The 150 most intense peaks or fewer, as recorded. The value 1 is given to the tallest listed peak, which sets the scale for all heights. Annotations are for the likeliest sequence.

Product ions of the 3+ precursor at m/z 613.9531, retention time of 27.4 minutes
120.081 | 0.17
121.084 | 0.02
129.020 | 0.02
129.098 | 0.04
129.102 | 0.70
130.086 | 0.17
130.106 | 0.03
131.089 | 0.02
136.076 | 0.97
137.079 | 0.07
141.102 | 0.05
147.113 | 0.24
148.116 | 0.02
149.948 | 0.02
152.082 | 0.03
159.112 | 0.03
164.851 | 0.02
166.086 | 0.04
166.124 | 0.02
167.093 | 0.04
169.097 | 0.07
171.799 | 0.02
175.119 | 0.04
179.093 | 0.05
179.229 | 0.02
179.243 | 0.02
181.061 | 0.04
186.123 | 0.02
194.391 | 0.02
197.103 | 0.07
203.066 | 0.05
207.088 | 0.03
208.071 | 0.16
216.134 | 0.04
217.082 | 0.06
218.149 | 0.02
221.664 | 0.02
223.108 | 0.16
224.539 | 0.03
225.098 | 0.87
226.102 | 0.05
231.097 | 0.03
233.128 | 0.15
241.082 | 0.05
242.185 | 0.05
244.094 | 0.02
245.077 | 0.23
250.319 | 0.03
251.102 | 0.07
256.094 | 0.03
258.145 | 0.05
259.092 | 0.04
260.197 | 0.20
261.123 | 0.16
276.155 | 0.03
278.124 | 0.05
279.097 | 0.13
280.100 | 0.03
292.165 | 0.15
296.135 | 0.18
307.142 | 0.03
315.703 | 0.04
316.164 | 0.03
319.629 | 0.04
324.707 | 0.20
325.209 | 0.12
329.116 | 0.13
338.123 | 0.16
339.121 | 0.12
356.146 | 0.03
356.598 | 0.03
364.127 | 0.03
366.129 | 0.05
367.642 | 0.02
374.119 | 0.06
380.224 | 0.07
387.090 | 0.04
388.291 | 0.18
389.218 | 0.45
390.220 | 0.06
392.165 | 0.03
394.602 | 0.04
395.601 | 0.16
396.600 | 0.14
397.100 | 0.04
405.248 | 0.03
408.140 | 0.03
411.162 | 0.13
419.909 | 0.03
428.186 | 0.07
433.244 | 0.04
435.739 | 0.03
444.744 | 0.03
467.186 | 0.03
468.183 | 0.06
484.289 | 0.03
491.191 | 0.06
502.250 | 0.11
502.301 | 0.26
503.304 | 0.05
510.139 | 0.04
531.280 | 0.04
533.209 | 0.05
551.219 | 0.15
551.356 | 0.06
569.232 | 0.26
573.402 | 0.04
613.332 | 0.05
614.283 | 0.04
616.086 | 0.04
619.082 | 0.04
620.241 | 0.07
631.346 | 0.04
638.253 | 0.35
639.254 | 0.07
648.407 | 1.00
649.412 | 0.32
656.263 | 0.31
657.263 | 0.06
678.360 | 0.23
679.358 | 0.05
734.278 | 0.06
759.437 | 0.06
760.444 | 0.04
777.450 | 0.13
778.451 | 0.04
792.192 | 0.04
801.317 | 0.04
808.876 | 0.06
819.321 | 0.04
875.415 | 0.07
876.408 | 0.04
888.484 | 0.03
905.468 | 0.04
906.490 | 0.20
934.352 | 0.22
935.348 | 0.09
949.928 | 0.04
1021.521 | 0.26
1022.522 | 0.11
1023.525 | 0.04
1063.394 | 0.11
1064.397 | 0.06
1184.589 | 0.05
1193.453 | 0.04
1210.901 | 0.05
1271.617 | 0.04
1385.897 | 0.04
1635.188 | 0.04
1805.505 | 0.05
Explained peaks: y1-H2O+ (129.102) | y1-NH3+ (130.086) | y1-H2O+ isotope (130.106) | y1-NH3+ isotope (131.089) | Imm-Y (136.076) | Imm-Y isotope (137.079) | y1+ (147.113) | y1+ isotope (148.116) | a2+ (197.103) | b2-H2O+ (207.088) | DE-CO internal (217.082) | SY-CO internal (223.108) | b2+ (225.098) | b2+ isotope (226.102) | EE-CO internal (231.097) | PY-CO internal (233.128) | EE-H2O internal (241.082) | y2-H2O+ (242.185) | ADG internal (244.094) | DE internal (245.077) | SY internal (251.102) | EE internal (259.092) | y2+ (260.197) | PY internal (261.123) | b3-H2O+ (278.124) | YD internal (279.097) | YD internal isotope (280.100) | YK internal (292.165) | b3+ (296.135) | b7-H2O++ (319.629) | y5++ (324.707) | y5++ isotope (325.209) | EEP internal (356.146) | SYD internal (366.129) | DEE internal (374.119) | y6-H2O++ (380.224) | y3+ (388.291) | PYK internal (389.218) | PYK internal isotope (390.220) | YKI internal (405.248) | YDE internal (408.140) | b4+ (411.162) | y7-H2O++ (444.744) | b5+ (468.183) | PYKI internal (502.301) | PYKI internal isotope (503.304) | b6-H2O+ (551.219) | y4+ (551.356) | b6+ (569.232) | b7-H2O+ (638.253) | b7-H2O+ isotope (639.254) | y5+ (648.407) | y5+ isotope (649.412) | b7+ (656.263) | b7+ isotope (657.263) | y6-H2O+ (759.437) | y6-H2O+ isotope (760.444) | y6+ (777.450) | y6+ isotope (778.451) | b8-H2O+ (801.317) | b8+ (819.321) | y7-H2O+ (888.484) | y7+ (906.490) | b9+ (934.352) | b9+ isotope (935.348) | y8+ (1021.521) | y8+ isotope (1022.522) | y8+ 2nd isotope (1023.525) | b10+ (1063.394) | b10+ isotope (1064.397) | y9+ (1184.589) | y10+ (1271.617)
Suggested sequence: SHADGTSYDEEPYKIK (0.99)
PTMs: none | Molecular formula: C80H118N20O30 | Precursor error: +2.8 ppm | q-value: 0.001 | Protein: Dolichyl-diphosphooligosaccharide--protein glycosyltransferase subunit WBP1 (WBP1, P33767) | Protein's organism: Saccharomyces cerevisiae | Peptide ends: one end was not made by the enzyme

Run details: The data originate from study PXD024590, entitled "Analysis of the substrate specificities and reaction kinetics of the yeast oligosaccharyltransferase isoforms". organism=Saccharomyces cerevisiae. Recorded for this sample: strain: BY4742 derivative; material: purified oligosaccharyltransferase complex; genotype: OST3 complex only (ost6 deletion, OST3 overexpression, OST4-1D4 tag); extract: tryptic peptides, EndoH deglycosylated. Cleaved with trypsin. Instrument and fragmentation method: Q Exactive, HCD.